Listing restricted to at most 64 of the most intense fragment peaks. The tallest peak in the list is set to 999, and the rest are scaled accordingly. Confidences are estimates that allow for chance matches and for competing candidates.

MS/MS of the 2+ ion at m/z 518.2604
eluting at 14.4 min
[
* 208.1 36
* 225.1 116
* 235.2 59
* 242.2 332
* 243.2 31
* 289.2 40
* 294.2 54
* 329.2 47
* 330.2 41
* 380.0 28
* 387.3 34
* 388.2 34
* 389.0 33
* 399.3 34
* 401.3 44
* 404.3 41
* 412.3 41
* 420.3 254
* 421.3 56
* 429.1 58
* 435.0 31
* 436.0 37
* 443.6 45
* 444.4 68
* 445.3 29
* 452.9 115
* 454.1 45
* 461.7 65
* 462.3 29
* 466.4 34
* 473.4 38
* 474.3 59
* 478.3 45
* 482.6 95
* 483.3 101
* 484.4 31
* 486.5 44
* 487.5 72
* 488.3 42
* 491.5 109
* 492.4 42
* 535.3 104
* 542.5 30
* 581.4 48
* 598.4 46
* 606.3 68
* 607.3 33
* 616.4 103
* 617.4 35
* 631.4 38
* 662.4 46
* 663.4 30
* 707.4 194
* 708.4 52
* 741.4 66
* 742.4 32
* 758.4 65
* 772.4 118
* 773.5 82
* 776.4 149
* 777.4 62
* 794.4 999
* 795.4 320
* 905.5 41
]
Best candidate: LQSTADC(cam)KL
Reliability: 0.99
Formula: C42H74N12O16S | Precursor mass error: -0.4 ppm | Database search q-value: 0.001 | Neutral mass: 1034.506 Da | Peptide ends: one end was not made by the enzyme | Order not fixed by the main ion series: L1-Q2, K8-L9
Assigned peaks:
[
* 208.1 36 none
* 225.1 116 b2-NH3
* 235.2 59 none
* 242.2 332 b2
* 243.2 31 none
* 289.2 40 none
* 294.2 54 none
* 329.2 47 b3
* 330.2 41 none
* 380.0 28 none
* 387.3 34 none
* 388.2 34 none
* 389.0 33 none
* 399.3 34 none
* 401.3 44 none
* 404.3 41 none
* 412.3 41 b4-H2O
* 420.3 254 y3
* 421.3 56 y3 M+1
* 429.1 58 none
* 435.0 31 none
* 436.0 37 none
* 443.6 45 none
* 444.4 68 none
* 445.3 29 none
* 452.9 115 b8++ or y8-H2O++
* 454.1 45 none
* 461.7 65 none
* 462.3 29 none
* 466.4 34 none
* 473.4 38 none
* 474.3 59 none
* 478.3 45 none
* 482.6 95 none
* 483.3 101 b5-H2O
* 484.4 31 none
* 486.5 44 none
* 487.5 72 none
* 488.3 42 none
* 491.5 109 none
* 492.4 42 none
* 535.3 104 y4
* 542.5 30 none
* 581.4 48 none
* 598.4 46 none
* 606.3 68 y5
* 607.3 33 y5 M+1
* 616.4 103 b6
* 617.4 35 b6 M+1
* 631.4 38 none
* 662.4 46 none
* 663.4 30 none
* 707.4 194 y6
* 708.4 52 y6 M+1
* 741.4 66 none
* 742.4 32 none
* 758.4 65 b7-H2O
* 772.4 118 none
* 773.5 82 none
* 776.4 149 b7
* 777.4 62 none
* 794.4 999 y7
* 795.4 320 y7 M+1
* 905.5 41 none
]

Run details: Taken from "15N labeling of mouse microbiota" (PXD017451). Conditions of this sample: organism: Mus musculus gut microbiota; material: stool; treatment: 15N-labelled diet; mixture: labelled sample plus unlabelled day 0 reference. For digestion, trypsin was used. Mass spectrometer LTQ Orbitrap Elite, fragmentation CID. Fragment masses are of low resolution, good to about 0.5 m/z.